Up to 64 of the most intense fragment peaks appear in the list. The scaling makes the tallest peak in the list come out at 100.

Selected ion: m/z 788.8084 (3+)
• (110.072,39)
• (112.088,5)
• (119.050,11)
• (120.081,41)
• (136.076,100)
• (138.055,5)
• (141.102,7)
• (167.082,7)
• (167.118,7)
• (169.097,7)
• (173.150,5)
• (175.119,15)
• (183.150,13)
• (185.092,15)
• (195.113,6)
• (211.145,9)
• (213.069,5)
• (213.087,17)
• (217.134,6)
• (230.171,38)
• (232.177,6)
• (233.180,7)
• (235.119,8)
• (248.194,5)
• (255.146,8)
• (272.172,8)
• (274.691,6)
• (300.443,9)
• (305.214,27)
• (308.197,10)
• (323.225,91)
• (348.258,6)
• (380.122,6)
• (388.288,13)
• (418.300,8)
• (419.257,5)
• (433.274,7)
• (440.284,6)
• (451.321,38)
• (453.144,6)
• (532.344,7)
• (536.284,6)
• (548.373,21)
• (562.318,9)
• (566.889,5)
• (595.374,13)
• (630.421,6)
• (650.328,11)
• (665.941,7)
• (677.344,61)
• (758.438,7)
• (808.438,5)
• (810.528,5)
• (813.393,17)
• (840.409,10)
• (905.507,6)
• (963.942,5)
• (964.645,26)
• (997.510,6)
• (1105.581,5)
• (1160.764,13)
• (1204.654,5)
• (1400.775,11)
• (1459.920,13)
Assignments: immonium Y 136.08, immonium F 120.08, y(1) 451.32, cleaved tag 305.21, b(3) 964.65, b(5) 1160.76, y(3) 595.37, b(8) 1459.92, y(10) 1400.78, y(4) 758.44, b(2) 532.34, b(7)++ 665.94, y(5) 905.51, b(6)++ 630.42, y(8) 1204.65, y(7) 1105.58, b(1) 419.26
Matches:
- (tmtpro)-NLK(tmtpro)PVVAEFYGSK(tmtpro), secure, 99%
Mods: a TMTpro tag on the N-terminus, a TMTpro tag on K3 and a TMTpro tag on K13
Elemental formula: C92[13C]21H181N19[15N]6O28
Monoisotopic mass: 2363.4035 Da
Intensity explained: 36%
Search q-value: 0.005
Species: Homo sapiens
Order not shown by the fragments: P4-V5, G11-S12

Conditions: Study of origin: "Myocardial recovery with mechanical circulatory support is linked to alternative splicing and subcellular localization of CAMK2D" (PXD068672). The sample was obtained from Homo sapiens. Sample details: material: left ventricular myocardium. Digest: trypsin. Which instrument? Q Exactive HF-X. Multiply charged fragments may be listed at their singly charged m/z, since the data were charge-deconvoluted.